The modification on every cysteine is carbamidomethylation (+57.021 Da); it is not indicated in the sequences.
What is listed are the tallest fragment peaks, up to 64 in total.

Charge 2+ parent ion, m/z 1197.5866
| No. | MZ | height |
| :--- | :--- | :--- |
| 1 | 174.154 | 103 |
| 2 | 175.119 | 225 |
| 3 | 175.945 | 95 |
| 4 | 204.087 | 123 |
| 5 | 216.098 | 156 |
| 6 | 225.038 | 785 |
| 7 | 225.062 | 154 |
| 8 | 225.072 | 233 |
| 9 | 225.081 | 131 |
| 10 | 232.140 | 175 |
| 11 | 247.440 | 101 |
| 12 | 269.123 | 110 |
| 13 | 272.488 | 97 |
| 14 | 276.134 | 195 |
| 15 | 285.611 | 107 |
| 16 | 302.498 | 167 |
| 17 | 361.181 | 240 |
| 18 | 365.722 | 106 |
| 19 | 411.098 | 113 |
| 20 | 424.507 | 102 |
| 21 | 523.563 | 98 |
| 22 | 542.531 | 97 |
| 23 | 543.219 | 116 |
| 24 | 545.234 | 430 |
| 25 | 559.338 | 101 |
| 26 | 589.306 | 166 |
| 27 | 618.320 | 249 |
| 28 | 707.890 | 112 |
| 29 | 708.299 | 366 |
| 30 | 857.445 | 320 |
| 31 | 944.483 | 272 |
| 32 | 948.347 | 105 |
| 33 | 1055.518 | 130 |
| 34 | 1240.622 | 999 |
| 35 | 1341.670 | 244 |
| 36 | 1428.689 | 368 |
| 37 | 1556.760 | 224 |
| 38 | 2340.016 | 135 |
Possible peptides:
#1 QSAFQYLQSTPAQSPAAGTVQ[Deamidated]GR	99%
Explained intensity: 58% | Backbone bonds with an ion: 11 of 22 | Observed mass: 2393.159 Da | Order not shown by the fragments: Q1-S2, A3-L7, P11-Q13, P15-A17, G18-V20
Annotated peaks: 175.119 is y(1), 216.098 is b(2), 232.140 is y(2), 269.123 is b(3)-H2O, 276.134 is int FQ, 361.181 is y(3), 545.234 is b(5)-NH3, 618.320 is y(6), 708.299 is b(6)-NH3, 857.445 is y(9), 944.483 is y(10), 1055.518 is y(11)-NH3, 1240.622 is y(13), 1341.670 is y(14), 1428.689 is y(15), 1556.760 is y(16)

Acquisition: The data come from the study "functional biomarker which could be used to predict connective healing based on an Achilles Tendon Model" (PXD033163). Organism of origin: Homo sapiens. Conditions of this sample: material: Achilles tendon biopsy; clinical group: acute Achilles tendon rupture; method: C18 nanoLC, Q Exactive HF, data-dependent HCD. The proteins had been digested by trypsin. The fragmentation method was HCD.